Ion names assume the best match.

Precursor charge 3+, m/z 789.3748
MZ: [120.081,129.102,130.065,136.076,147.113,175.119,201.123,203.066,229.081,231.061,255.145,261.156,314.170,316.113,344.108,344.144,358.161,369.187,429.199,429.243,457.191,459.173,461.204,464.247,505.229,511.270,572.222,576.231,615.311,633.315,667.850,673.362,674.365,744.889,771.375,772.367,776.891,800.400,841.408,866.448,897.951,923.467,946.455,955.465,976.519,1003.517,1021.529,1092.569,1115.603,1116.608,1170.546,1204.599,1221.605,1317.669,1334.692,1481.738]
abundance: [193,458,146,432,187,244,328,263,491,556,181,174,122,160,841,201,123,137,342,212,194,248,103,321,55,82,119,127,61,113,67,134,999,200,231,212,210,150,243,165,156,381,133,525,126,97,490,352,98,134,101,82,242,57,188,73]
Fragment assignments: 147.113 [y1] | 261.156 [y2] | 505.229 [y4] | 633.315 [y5] | 1021.529 [y8] | 511.270 [y8++] | 1092.569 [y9] | 1221.605 [y10] | 1334.692 [y11] | 667.850 [y11++] | 1481.738 [y12] | 776.891 [y13++] | 841.408 [y14++] | 897.951 [y15++] | 955.465 [y16++] | 229.081 [b2] | 344.108 [b3] | 457.191 [b4] | 572.222 [b5] | 129.102 [y1-H2O] | 615.311 [y5-H2O] | 1003.517 [y8-H2O] | 1317.669 [y11-NH3] | 744.889 [y13-CH4SO++] | 923.467 [y16-CH4SO++] | 946.455 [y16-H2O++] | 316.113 [a3] | 429.199 [a4] | 203.066 [int DD-CO] | 231.061 [int DD] | 314.170 [int IEA] | 344.144 [int DDI] | 358.161 [int DIE] | 459.173 [int DDID] | 461.204 [int IEAM[Oxidation]] | 136.076 [immonium Y]
Possible sequences:
1. [Acetyl]-ADDIDIEAM[Oxidation]LEAPYKKDENK	firm
Modifications: acetylation on the N-terminus and oxidation on M9 | Chemical formula: C101H160N24O39S | Calculated monoisotopic mass: 2365.0995 Da | Explained intensity: 67% | Bond coverage: 15 of 19 | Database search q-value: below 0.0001 | From protein: RNA-binding protein 39 (RBM39, Q14498) | Residues: 2-21

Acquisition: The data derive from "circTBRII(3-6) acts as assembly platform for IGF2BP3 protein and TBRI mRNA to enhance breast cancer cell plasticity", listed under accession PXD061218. Sample species: Homo sapiens. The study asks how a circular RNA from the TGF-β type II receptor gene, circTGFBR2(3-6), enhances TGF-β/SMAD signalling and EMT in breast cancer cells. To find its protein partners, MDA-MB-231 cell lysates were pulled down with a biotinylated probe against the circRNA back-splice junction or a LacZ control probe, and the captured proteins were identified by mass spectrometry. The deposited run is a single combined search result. Sample conditions: strain: MDA-MB-231; material: cell lysate; extract: RNA pull-down with biotinylated antisense probe, on-bead tryptic digest. Digestion enzyme: trypsin. For these measurements the instrument was Orbitrap Exploris 480 and fragmentation was done by HCD.